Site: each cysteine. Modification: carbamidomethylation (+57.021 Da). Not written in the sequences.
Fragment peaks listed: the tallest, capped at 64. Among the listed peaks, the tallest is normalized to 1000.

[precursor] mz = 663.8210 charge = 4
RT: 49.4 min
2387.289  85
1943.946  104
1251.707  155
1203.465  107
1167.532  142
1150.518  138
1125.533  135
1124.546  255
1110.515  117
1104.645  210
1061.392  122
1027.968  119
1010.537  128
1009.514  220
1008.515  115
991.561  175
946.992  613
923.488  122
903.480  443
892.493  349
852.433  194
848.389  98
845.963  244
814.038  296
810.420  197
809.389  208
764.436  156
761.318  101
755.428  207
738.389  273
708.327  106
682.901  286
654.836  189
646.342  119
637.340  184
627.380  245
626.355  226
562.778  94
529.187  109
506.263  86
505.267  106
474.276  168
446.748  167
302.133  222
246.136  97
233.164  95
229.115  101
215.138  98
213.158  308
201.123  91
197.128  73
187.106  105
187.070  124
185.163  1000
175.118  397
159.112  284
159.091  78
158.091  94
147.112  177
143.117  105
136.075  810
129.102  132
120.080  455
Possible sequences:
1) LVANAEHEDMYAAIDSLYDKLDR | 90%
PTMs: none; Formula: C115H178N30O40S; Mass error: +0.4 ppm; Cleavages seen: 8 of 22; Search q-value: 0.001; Measured neutral mass: 2651.255 Da
Peak assignments: 136.075 imm Y, 158.091 y1-NH3, 175.118 y1, 185.163 a2, 213.158 b2, 505.267 y8++, 562.778 y9++, 646.342 y5, 654.836 y11++, 814.038 y21+++, 1009.514 y8, 1027.968 y17++, 1124.546 y9, 1125.533 b20++

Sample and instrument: Enzyme used for proteolysis: trypsin. Note that the data were acquired on Orbitrap Exploris 480 with HCD fragmentation.